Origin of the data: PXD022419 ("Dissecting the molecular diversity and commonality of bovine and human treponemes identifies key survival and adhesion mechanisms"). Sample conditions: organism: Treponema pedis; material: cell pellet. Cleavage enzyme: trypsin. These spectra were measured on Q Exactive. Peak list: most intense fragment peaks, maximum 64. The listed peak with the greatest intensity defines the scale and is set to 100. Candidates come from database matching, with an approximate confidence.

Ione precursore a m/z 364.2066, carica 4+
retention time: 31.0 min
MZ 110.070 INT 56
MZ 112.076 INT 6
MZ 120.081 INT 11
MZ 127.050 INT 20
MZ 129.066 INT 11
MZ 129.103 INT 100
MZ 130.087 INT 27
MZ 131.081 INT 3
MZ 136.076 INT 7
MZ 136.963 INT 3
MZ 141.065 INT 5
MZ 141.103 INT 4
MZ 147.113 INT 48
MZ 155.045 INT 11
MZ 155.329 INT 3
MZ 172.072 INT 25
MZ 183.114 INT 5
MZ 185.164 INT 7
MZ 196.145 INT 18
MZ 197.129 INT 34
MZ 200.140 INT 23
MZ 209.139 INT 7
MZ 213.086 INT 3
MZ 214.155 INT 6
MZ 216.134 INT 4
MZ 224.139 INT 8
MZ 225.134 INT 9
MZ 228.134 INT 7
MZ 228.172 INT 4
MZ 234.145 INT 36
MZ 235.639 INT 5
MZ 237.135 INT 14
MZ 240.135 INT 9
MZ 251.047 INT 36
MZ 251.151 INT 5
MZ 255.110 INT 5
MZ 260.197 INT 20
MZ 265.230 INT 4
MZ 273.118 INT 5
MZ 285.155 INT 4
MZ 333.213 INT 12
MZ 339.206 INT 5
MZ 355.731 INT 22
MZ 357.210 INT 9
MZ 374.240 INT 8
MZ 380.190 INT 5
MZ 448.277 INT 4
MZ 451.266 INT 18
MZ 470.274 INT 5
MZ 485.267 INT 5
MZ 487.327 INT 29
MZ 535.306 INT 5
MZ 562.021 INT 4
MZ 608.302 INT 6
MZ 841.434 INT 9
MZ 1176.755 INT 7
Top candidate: TGNIVKEEIHVSK
Reliability: 0.99
Modified residues: none
Calculated mass: 1452.7936 Da
Precursor mass error: +2.5 ppm
Share of listed intensity explained: 45%
Bond coverage: 7 of 12
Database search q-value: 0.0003
From protein: Electron transfer flavoprotein subunit alpha (TPE_1253, S5ZZM0)
Residues: 180-192
Peaks accounted for: y1-H2O at 129.103, immonium H at 110.070, y1 at 147.113, y2 at 234.145, y1-NH3 at 130.087, y3 at 333.213, internal VKE at 357.210, y7 at 841.434, y4 2+ at 235.639, internal EIH at 380.190, b5 at 485.267, b3 at 273.118, b2-H2O at 141.065, b3-H2O at 255.110, y4 at 470.274, y2-H2O at 216.134, internal GNI at 285.155, a2 at 131.081